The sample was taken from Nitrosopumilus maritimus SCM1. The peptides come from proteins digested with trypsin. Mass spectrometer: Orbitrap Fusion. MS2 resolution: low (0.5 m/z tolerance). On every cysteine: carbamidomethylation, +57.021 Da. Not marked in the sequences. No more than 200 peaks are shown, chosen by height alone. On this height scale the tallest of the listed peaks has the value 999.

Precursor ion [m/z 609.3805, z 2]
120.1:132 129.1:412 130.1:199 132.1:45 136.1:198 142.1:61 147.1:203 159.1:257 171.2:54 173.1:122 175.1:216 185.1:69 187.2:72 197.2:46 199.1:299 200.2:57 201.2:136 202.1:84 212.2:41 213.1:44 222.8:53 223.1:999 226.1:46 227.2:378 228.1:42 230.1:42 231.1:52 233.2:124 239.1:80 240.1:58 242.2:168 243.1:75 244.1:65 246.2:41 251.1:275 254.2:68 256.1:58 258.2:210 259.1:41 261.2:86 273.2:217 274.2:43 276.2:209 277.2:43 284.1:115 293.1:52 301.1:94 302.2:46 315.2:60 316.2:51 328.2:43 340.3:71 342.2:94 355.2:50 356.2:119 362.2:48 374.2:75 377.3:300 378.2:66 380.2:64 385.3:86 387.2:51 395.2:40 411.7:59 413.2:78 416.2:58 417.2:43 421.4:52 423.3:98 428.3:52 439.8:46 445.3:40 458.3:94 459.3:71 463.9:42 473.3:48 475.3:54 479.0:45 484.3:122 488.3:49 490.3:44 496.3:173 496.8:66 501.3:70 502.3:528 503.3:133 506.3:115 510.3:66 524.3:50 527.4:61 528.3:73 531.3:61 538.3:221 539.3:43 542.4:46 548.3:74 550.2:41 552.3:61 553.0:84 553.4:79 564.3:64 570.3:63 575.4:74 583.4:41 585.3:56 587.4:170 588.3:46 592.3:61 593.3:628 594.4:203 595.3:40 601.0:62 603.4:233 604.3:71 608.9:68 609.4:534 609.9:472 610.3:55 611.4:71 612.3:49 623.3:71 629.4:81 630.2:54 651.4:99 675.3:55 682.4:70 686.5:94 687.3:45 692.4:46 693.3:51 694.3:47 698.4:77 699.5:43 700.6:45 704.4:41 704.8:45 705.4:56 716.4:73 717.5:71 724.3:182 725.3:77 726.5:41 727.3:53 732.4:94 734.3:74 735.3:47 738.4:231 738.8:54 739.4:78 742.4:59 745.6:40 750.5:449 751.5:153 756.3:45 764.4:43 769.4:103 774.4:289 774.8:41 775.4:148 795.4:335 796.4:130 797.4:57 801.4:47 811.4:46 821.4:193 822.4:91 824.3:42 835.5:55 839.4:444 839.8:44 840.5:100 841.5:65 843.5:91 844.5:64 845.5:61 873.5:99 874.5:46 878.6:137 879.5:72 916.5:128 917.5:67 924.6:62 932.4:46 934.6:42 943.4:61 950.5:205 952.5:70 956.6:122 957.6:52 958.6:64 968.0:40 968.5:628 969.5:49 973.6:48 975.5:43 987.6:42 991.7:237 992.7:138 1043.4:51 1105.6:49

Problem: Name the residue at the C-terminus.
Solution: Lysine, K.

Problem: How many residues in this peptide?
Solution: 10 residues in total.

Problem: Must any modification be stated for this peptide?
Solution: Modifications to report: none.

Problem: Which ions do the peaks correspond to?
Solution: y1 (147.1) | y2 (276.2) | y3 (377.3) | y4 (490.3) | y6 (750.5) | y7 (878.6) | y8 (991.7) | y8++ (496.3) | y9++ (553.0) | b2 (227.2) | b3 (340.3) | y1-H2O (129.1) | y2-H2O (258.2) | y6-H2O (732.4) | y8-H2O (973.6) | a2 (199.1) | imm Y (136.1) | y3 13C (378.2) | y6 13C (751.5) | y7 13C (879.5) | y8 13C (992.7)

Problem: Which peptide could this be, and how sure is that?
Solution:
* IILKPYITEK (almost certain)

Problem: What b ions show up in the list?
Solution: b2 and b3.

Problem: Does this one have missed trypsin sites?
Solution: No site was missed.